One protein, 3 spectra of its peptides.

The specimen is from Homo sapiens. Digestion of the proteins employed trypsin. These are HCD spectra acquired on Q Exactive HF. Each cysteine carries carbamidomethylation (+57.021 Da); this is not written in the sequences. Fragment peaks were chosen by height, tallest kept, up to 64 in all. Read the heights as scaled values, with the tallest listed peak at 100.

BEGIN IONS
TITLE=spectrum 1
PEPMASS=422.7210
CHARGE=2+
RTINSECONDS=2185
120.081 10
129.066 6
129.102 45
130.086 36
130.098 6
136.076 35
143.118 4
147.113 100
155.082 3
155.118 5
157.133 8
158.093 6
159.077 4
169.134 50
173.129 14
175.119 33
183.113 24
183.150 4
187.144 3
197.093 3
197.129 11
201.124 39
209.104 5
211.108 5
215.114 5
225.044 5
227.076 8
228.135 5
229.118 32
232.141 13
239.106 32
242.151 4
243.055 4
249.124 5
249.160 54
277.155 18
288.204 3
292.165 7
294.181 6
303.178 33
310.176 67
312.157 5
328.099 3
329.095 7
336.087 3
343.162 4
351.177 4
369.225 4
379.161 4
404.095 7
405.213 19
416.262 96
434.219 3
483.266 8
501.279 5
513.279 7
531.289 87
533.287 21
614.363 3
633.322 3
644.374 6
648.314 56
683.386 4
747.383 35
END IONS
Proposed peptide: PVDVQMR, 95%
Fragment assignments:
y1-NH3+	158.09
a2+	169.13
y1+	175.12
b2+	197.13
b3+	312.16
y3+	434.22
y4+	533.29
y5+	648.31
y6+	747.38

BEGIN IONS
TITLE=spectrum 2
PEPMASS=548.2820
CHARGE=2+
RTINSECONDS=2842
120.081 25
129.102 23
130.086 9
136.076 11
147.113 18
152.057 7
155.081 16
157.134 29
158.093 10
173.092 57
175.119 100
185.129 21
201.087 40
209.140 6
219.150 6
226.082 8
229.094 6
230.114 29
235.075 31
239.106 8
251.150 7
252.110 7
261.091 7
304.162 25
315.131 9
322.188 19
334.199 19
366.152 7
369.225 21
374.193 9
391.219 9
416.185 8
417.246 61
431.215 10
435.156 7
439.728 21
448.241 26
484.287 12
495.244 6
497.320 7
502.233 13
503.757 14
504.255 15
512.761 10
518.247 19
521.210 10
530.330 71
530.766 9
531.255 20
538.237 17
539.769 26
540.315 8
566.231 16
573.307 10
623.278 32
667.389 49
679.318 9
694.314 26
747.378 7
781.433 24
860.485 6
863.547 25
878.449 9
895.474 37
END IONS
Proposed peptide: AENNHILER, 99%
Fragment assignments:
y1-NH3+	158.09
a2+	173.09
y1+	175.12
b2+	201.09
internal-NN	229.09
internal-HI	251.15
internal-NH	252.11
y2+	304.16
b3+	315.13
y5++	334.20
internal-NNH	366.15
y6++	391.22
y3+	417.25
y7-NH3++	439.73
y7++	448.24
y8-H2O++	503.76
y8-H2O++ isotope	504.26
y8++	512.76
y4+	530.33
a5+	538.24
parent-NH3++	539.77
b5+	566.23
y5+	667.39
b6+	679.32
y6+	781.43
y7-NH3+	878.45
y7+	895.47

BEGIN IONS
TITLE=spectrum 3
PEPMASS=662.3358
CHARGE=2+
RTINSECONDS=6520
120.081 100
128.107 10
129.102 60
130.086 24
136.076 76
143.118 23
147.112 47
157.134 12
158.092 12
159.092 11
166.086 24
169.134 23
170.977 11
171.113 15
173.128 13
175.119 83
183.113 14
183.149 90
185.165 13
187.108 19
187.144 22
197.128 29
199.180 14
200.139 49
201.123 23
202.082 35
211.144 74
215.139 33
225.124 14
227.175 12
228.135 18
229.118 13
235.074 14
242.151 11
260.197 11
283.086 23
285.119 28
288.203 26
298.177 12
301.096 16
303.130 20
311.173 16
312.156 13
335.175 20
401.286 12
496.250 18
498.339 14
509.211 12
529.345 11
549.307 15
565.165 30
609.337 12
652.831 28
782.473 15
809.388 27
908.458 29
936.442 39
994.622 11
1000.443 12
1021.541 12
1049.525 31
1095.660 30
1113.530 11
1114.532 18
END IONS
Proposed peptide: SNTLVEMTLGMK, 99%
Fragment assignments:
y1-H2O+	129.10
y1-NH3+	130.09
y1+	147.11
b2+	202.08
b3-H2O+	285.12
b3+	303.13
y3+	335.18
y5+	549.31
y7+	809.39
y8+	908.46
y9+	1021.54

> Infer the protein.
Serine/threonine-protein kinase TBK1 (TBK1, Q9UHD2).

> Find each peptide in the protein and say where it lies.
PVDVQMR (48-54), SNTLVEMTLGMK (680-691), AENNHILER (705-713).

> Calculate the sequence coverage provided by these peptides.
They cover 4% of the protein, 28 of its 729 residues.